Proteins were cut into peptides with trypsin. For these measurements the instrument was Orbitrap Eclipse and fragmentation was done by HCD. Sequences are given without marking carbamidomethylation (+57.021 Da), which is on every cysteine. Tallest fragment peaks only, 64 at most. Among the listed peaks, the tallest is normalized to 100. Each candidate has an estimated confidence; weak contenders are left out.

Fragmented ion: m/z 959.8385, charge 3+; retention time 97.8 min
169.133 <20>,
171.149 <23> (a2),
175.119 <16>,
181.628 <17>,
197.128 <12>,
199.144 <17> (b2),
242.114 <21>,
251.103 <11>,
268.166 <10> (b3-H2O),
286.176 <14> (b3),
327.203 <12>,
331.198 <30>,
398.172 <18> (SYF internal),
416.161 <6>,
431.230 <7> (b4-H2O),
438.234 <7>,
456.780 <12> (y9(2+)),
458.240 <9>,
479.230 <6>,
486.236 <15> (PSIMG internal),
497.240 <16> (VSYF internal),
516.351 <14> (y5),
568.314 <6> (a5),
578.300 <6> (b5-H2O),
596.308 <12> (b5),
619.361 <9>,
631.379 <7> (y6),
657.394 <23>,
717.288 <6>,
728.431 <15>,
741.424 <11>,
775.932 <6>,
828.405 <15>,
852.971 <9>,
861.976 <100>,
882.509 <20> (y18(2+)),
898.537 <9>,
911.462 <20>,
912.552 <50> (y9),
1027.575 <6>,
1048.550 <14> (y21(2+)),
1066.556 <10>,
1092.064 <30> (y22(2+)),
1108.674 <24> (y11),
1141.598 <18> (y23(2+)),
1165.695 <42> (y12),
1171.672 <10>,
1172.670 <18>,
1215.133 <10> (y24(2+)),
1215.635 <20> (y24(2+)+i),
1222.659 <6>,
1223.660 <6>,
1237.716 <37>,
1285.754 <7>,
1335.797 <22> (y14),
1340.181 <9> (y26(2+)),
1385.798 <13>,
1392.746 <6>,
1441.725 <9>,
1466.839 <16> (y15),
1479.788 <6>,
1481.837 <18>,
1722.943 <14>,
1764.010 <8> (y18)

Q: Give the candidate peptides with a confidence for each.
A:
* VVSYFVSGCDPSIMGIGPVPAIN[+0.9840]GALKK: very high, 99%

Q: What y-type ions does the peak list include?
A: y5, y6, y9, y11, y12, y14, y15, y18, y21, y22, y23, y24 and y26.